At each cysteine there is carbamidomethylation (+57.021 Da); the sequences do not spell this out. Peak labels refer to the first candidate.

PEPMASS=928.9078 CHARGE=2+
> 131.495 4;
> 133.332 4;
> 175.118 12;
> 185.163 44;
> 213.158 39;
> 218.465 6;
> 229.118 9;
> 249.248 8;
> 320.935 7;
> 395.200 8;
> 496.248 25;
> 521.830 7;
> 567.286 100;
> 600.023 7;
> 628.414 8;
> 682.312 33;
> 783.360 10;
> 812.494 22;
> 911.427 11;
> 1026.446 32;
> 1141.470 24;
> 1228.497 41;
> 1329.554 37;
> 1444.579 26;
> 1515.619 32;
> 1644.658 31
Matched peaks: 175.118 is y1; 395.200 is y3; 496.248 is y4; 567.286 is y5; 682.312 is y6; 783.360 is y7; 911.427 is y8; 1026.446 is y9; 1141.470 is y10; 1228.497 is y11; 1329.554 is y12; 1444.579 is y13; 1515.619 is y14; 1644.658 is y15; 213.158 is b2; 185.163 is a2; 229.118 is internal VE
Call: IVEADTSDDQTN[+0.9840]ATYGR
Probability: 99%
Modified residues: deamidation on N12 | Elemental formula: C75H117N21O34 | Theoretical neutral mass: 1855.8072 Da | Mass error: -3.3 ppm | Share of listed intensity explained: 88% | Cleavages seen: 14 of 16 | Residues the ladder does not order: I1-V2, Y15-G16

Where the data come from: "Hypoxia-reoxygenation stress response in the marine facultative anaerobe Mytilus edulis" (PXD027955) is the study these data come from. organism=Mytilus edulis. The sample: material: digestive gland mitochondria; extract: phosphoprotein enrichment; treatment: normoxic control. Digestion of the proteins employed trypsin. Instrument: Q Exactive.